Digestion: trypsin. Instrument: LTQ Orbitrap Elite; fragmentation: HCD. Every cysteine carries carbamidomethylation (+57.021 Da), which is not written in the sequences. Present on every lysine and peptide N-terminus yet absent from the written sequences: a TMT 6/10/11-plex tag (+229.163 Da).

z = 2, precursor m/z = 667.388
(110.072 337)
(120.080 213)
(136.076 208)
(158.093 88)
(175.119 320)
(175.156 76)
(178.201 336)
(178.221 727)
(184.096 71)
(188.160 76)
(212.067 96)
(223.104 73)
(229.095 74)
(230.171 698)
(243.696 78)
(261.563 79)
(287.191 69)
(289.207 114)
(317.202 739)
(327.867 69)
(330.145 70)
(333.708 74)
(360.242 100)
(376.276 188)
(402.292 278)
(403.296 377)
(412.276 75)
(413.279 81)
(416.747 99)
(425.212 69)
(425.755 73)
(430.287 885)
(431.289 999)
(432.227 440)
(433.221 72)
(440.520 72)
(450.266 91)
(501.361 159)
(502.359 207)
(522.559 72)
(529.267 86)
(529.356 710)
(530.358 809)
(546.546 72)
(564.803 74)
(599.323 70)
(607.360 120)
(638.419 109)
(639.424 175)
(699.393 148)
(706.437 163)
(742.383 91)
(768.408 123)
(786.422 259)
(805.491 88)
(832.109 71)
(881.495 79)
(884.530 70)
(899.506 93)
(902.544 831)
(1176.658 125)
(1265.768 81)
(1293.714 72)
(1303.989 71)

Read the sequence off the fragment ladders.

The neutral mass calculated from the precursor m/z 667.388 and charge 2+ is 1332.761 Da.

y series read C-terminus first; origin at water plus a proton (19.018):
y1 175.119: +156.101 = R
y ion 706.437: +531.318 = an unread stretch
y ion 805.491: +99.054 = V
y ion 902.544: +97.053 = P
MH+ exceeds the last y ion by 431.22, corresponding to possibly A + M, or D + S, after taking off the terminal +229.16

Stepping through the b ions from the N-terminus, beginning from a proton (1.007):
b1 317.202: +316.195 = S with the terminal +229.16
b2 432.227: +115.025 = D
b ion 699.393: +267.166 = an unread stretch
b ion 786.422: +87.029 = S
b ion 899.506: +113.084 = L/I
Mass difference, last b ion to MH+ minus H2O: 416.25 = an unread stretch

From b 699.393, y 706.437 and the neutral mass: 71.05 = A
From b 899.506, y 175.119 and the neutral mass: 260.15 = possibly F + L/I

Together the steps give SDPVASL{260.15}R, with each open stretch written as its mass. Mass does not tell L from I, so L stands for either.

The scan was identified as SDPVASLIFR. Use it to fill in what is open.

- IF: calculated 260.152, observed 260.15
Peptide mass: 1332.760 Da (calculated).

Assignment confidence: 99%
Peak assignments: 902.544 -> y8+ | 317.202 -> b1+ | 230.171 -> cleaved tag | 432.227 -> b2+ | 175.119 -> y1+ | 786.422 -> b6+ | 120.080 -> Imm-F | 706.437 -> y6+ | 699.393 -> b5+ | 768.408 -> b6-H2O+ | 289.207 -> a1+ | 899.506 -> b7+ | 158.093 -> y1-NH3+ | 805.491 -> y7+ | 881.495 -> b7-H2O+ | 884.530 -> y8-H2O+